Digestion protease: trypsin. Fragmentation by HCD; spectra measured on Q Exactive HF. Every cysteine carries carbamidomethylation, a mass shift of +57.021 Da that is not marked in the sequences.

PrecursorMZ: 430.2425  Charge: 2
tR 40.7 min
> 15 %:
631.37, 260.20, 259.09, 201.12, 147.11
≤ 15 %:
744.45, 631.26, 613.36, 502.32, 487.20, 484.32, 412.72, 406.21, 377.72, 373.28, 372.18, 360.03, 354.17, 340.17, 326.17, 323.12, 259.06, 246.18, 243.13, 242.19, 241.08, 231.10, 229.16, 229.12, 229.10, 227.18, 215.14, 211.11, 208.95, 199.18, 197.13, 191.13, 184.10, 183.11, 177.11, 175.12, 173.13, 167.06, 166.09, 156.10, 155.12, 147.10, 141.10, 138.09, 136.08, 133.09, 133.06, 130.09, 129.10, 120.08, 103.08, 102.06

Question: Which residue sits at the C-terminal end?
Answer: That is lysine (K).

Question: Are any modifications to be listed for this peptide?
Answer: The answer is no.

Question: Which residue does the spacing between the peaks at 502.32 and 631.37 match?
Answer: The separation is 129.05, consistent with glutamate (E) at residue mass 129.04.

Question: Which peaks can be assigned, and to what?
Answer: 147.11 is y1, 260.20 is y2, 373.28 is y3, 502.32 is y4, 631.37 is y5, 744.45 is y6, 229.12 is b2, 487.20 is b4, 129.10 is y1-H2O, 130.09 is y1-NH3, 242.19 is y2-H2O, 484.32 is y4-H2O, 613.36 is y5-H2O, 211.11 is b2-H2O, 201.12 is a2, 199.18 is IL-CO internal, 215.14 is LE-CO internal, 227.18 is IL internal, 231.10 is EE-CO internal, 241.08 is EE-H2O internal, 243.13 is LE internal, 259.09 is EE internal, 354.17 is LEE-H2O internal, 372.18 is LEE internal, 102.06 is imm(E)

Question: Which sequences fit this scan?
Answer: DLEEILK (very high, 99%)

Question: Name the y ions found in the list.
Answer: y1, y2, y3, y4, y5 and y6.

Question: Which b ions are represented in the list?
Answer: b2 and b4.

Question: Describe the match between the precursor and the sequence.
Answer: Calculation gives m/z 430.2422, hence an error of +0.7 ppm.